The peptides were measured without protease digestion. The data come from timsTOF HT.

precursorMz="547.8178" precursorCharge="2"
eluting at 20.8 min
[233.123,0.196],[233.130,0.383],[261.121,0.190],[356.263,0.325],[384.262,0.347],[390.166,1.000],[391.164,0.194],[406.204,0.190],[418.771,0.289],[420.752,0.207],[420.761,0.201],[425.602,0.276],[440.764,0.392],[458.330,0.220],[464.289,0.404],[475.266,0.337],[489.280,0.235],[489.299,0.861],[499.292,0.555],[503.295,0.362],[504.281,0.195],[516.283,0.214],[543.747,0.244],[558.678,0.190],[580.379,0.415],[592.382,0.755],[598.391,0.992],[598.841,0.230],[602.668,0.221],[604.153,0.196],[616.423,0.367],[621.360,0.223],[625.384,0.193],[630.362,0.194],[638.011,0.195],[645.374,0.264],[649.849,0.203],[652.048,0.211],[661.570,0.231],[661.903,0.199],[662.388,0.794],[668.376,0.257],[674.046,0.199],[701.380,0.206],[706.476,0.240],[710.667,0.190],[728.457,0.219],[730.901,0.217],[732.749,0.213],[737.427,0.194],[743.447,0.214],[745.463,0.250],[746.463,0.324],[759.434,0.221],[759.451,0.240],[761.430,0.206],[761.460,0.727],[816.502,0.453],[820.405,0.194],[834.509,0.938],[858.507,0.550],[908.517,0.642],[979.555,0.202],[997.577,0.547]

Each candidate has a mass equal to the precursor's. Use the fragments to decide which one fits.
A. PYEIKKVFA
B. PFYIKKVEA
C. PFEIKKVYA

Candidate A: PYEIKKVFA. A count of matched b and y ions gives 10 for A, 3 for B and 4 for C.

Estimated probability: 99%
Interpreted peaks:
- b3, 390.166
- y7, 834.509
- y5, 592.382
- y8++, 499.292
- b7, 858.507
- y8, 997.577
- y7-H2O, 816.502
- y4, 464.289
- a2, 233.130
- b8++, 503.295
- internal KKV, 356.263
- b6, 759.434
- b7-H2O++, 420.752
- y8-H2O, 979.555
- b2, 261.121